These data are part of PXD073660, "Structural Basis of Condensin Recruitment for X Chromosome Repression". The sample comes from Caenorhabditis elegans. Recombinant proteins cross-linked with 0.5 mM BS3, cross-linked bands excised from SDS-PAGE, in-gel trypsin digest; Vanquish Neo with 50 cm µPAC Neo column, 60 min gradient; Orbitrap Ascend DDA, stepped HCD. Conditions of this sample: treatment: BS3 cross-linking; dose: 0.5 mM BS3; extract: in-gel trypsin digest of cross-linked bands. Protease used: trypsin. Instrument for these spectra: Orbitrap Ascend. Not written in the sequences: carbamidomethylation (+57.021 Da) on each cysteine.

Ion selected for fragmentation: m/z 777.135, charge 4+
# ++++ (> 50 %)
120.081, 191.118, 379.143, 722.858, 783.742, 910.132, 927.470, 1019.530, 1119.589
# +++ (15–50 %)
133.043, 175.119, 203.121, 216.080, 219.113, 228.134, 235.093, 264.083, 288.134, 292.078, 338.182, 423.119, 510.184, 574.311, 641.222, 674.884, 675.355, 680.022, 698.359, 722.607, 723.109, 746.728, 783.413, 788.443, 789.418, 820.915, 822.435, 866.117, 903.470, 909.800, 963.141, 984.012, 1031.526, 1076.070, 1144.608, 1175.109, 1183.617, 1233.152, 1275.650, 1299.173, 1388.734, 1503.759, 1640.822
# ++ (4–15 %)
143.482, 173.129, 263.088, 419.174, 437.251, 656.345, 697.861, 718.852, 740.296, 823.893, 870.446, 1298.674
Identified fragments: Imm-F 120.081, Imm-C(cam) 133.043, y_1 175.119, a_2 191.118, b_2 219.113, internal-VQ 228.134, internal-MM-CO 235.093, internal-MM 263.088, internal-CM-CO 264.083, internal-CM 292.078, y_2 338.182, b_3 379.143, internal-CMM 423.119, y_3 437.251, b_4 510.184, y_4 574.311, b_5 641.222, y_16(3+) 656.345, y_5 675.355, y_17(3+) 680.022, y_24(4+) 722.607, y_24(4+) M+1 722.858, y_24(4+) M+2 723.109, b_6 740.296, y_19(3+) 746.728, y_6 788.443, y_20(3+) 789.418, y_13(2+) 820.915, y_21(3+) 822.435, y_22(3+) 866.117, y_14(2+) 870.446, y_7 903.470, y_23(3+) 909.800, y_23(3+) M+1 910.132, y_15(2+) 927.470, y_24(3+) 963.141, y_16(2+) 984.012, y_17(2+) 1019.530, y_8 1031.526, y_18(2+) 1076.070, y_19(2+) 1119.589, y_9 1144.608, y_20-NH3(2+) 1175.109, y_20(2+) 1183.617, y_21(2+) 1233.152, y_10 1275.650, y_22(2+) 1298.674, y_22(2+) M+1 1299.173, y_11 1388.734, y_12 1503.759, y_13 1640.822
What it could be:
1. AFCMMVQSLAINVHDLMLQDITHVYR, 0.99
Modifications: only the fixed ones | Elemental formula: C136H217N37O38S4 | Monoisotopic mass: 3104.5068 Da | Intensity explained: 85% | Cleavages seen: 24 of 25 | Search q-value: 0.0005 | Organism: Caenorhabditis elegans | Precursor neutral mass: 3104.511 Da | Order not fixed by the main ion series: A1-F2